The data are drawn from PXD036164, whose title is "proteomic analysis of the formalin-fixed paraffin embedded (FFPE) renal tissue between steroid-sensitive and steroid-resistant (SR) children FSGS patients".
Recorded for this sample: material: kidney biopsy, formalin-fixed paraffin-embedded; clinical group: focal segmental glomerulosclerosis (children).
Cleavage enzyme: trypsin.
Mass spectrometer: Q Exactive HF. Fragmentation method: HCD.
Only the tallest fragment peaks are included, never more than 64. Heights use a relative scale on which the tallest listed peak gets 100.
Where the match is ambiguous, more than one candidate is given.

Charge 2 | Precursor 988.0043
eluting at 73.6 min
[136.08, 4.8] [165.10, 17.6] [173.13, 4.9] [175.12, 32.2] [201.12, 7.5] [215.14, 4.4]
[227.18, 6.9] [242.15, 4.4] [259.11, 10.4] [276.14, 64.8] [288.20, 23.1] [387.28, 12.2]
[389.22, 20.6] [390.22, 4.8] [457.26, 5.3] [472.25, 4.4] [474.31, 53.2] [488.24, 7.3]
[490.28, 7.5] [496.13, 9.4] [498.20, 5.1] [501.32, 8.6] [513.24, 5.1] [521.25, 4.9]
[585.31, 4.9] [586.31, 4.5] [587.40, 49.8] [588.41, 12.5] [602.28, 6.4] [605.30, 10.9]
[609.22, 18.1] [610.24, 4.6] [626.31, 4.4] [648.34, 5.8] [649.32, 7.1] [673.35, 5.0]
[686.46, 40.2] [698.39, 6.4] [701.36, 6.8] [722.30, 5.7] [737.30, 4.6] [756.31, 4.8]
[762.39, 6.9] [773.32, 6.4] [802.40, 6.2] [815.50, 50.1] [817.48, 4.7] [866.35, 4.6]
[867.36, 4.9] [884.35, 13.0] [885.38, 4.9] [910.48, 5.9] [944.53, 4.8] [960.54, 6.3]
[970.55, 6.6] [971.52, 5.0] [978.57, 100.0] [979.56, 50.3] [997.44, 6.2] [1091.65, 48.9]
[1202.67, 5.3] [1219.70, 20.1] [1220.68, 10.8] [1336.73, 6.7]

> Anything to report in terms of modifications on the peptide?
Yes, the peptide is modified: trioxidation on C6.

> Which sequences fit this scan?
#1 FQLTDC[Trioxidation]QIYEVLSVIR (prob. 90%)

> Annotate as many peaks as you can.
y1 175.12, y2 288.20, y3 387.28, y4 474.31, y5 587.40, y6 686.46, y7 815.50, y8 978.57, y9 1091.65, y10 1219.70, b2 276.14, b3 389.22, b5 605.30, b7 884.35, b8 997.44, y8-H2O 960.54, y10-NH3 1202.67, b2-NH3 259.11, b4-H2O 472.25, internal LS-CO 173.13, internal LS 201.12, internal LT 215.14, internal QL 242.15, Y immonium 136.08